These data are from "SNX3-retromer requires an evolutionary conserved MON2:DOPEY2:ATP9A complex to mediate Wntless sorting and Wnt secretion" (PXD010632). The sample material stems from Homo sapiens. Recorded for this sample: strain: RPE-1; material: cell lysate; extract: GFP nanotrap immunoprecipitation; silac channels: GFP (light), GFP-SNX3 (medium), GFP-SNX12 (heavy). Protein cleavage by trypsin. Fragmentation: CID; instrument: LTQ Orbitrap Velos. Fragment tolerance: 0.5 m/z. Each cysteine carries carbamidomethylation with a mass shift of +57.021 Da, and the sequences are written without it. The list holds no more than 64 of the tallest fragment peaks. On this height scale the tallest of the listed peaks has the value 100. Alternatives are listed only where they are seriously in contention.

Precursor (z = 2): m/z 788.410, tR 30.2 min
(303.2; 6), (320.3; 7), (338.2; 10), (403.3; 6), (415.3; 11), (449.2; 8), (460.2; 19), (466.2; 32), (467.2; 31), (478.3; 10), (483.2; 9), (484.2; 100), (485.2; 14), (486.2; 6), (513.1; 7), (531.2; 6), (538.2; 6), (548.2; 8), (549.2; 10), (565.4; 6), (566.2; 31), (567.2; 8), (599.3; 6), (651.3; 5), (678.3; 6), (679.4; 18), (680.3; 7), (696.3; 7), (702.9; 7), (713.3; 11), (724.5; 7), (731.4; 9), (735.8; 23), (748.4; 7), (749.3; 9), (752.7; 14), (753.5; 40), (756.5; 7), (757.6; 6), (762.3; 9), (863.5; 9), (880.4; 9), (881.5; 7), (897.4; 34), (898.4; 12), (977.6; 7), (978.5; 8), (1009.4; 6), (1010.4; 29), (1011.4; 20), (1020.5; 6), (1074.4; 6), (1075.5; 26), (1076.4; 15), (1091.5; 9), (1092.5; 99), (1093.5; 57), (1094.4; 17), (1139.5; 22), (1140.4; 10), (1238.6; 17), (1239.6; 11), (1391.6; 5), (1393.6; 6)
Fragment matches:
484.2,y4
599.3,y5 +D
713.3,y6 +N
897.4,y8 +IA
449.2,y8^2
1010.4,y9 +I
1139.5,y10 +E
1238.6,y11 +V
702.9,y12^2 +R[+10.0083]
731.4,y13^2 +G
338.2,b3 +NGR[+10.0083]
566.2,b5 +VE
679.4,b6 +I
863.5,b8 +IA
977.6,b9 +N
1092.5,b10 +D
1391.6,b13 +QGN
466.2,y4-H2O
880.4,y8-NH3
320.3,b3-H2O
548.2,b5-H2O
549.2,b5-NH3
1074.4,b10-H2O
1075.5,b10-NH3
538.2,a5
651.3,a6
485.2,y4 M+1
567.2,b5 M+1
680.3,b6 M+1
898.4,y8 M+1
1011.4,y9 M+1
1076.4,b10-NH3 M+1
1093.5,b10 M+1
1140.4,y10 M+1
1239.6,y11 M+1
Plausible peptides:
* NGR[+10.0083]VEIIANDQGNR[+10.0083]: confident, 99%
PTMs: a heavy SILAC label on R3 and a heavy SILAC label on R14
Formula: C50[13C]12H106N16[15N]8O23
Monoisotopic mass: 1574.8028 Da
Intensity explained: 69%
Cleavages seen: 10 of 13
Taxon: Homo sapiens
Order not fixed by the main ion series: I7-A8, Q11-N13